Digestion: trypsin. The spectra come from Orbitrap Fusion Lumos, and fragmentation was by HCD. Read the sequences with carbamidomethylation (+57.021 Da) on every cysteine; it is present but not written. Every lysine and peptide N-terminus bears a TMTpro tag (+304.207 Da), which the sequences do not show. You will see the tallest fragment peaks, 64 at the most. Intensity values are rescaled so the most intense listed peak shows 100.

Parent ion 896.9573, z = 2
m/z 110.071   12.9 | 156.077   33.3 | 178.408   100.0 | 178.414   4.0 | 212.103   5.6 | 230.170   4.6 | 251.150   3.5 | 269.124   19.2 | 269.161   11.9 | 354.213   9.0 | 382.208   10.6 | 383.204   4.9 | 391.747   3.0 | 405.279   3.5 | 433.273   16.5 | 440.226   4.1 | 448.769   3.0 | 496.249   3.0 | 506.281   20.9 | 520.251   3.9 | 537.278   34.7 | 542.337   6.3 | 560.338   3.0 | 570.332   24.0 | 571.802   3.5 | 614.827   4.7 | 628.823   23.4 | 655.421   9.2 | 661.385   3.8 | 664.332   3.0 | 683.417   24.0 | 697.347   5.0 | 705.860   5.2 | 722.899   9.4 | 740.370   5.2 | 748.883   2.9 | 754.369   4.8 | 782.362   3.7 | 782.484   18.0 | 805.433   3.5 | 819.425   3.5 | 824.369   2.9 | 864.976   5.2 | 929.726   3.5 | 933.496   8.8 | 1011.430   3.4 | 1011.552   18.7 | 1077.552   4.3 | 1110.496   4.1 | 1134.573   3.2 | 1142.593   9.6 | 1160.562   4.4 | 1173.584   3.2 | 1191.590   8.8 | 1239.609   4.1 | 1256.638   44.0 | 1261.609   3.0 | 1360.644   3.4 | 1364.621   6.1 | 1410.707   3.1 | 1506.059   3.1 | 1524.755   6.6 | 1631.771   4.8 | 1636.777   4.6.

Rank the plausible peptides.
QHIVNDMNPGNLH
Probability: 0.99
Competing matches: none close

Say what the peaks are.
y1 156.08 | y2 269.16 | y3 383.20 | y4 440.23 | y5 537.28 | y7 782.36 | y9 1011.43 | y10 1110.50 | y12 1360.64 | b1 433.27 | b2 570.33 | b3 683.42 | b4 782.48 | b6 1011.55 | b6++ 506.28 | b7 1142.59 | b7++ 571.80 | b8 1256.64 | b8++ 628.82 | b10 1410.71 | b10++ 705.86 | b11 1524.76 | b12++ 819.43 | y2-H2O 251.15 | y5-NH3 520.25 | b8-NH3 1239.61 | b10-NH3++ 697.35 | b11-NH3++ 754.37 | a1 405.28 | a2 542.34 | a3 655.42 | internal NP 212.10 | internal NPG 269.12 | internal PGNL 382.21 | imm H 110.07

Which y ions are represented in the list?
y1, y2, y3, y4, y5, y7, y9, y10 and y12.

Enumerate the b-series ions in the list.
b1, b2, b3, b4, b6, b7, b8, b10, b11 and b12.

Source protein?
Protein NDRG1 (NDRG1, Q92597), residues 213 to 225.